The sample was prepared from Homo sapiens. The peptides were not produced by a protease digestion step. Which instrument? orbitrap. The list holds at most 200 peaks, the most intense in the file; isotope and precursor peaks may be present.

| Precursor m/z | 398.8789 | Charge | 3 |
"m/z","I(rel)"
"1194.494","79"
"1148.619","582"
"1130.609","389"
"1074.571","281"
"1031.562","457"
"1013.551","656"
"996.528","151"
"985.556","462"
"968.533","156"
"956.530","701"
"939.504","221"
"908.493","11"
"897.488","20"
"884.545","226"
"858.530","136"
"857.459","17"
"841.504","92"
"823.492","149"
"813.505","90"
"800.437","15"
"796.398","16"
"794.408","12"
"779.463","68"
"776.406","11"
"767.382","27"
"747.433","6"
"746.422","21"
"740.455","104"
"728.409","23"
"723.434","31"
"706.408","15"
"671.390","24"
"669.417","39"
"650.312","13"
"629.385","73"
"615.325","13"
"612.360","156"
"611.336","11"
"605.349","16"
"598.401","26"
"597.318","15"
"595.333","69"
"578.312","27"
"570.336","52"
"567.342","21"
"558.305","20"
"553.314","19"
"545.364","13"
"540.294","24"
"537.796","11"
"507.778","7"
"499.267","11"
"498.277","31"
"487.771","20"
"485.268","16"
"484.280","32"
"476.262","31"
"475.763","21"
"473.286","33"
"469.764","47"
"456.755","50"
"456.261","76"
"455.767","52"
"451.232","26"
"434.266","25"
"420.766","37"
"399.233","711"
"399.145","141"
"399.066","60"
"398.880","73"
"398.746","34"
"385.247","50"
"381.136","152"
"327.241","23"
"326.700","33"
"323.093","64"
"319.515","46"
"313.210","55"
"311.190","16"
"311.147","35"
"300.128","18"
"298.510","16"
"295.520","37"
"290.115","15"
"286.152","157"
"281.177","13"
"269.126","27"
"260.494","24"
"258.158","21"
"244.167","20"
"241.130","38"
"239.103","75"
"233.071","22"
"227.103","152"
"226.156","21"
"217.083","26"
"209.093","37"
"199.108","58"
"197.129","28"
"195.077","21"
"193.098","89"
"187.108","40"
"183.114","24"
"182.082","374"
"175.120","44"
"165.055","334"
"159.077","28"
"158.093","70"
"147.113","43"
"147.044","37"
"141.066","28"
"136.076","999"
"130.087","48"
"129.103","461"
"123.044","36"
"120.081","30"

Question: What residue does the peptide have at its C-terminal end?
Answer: Y = tyrosine.

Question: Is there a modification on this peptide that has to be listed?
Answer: No, nothing to report.

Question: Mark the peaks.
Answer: [(136.076, "Imm-Y"), (182.082, "y1"), (217.083, "int. TD"), (239.103, "y2"), (258.158, "a2"), (269.126, "b2-NH3"), (286.152, "b2"), (398.880, "p+++"), (456.261, "b4"), (469.764, "b8-H2O++"), (498.277, "b9-H2O++"), (595.333, "b5-NH3"), (612.360, "b5"), (723.434, "b6-NH3"), (740.455, "b6"), (796.398, "y7"), (813.505, "a7"), (823.492, "b7-H2O"), (841.504, "b7"), (939.504, "b8-NH3"), (956.530, "b8"), (985.556, "a9"), (996.528, "b9-NH3"), (1013.551, "b9")]

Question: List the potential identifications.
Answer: RELGRKTDGY (high, 99%)

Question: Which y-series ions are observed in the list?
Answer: y1, y2 and y7.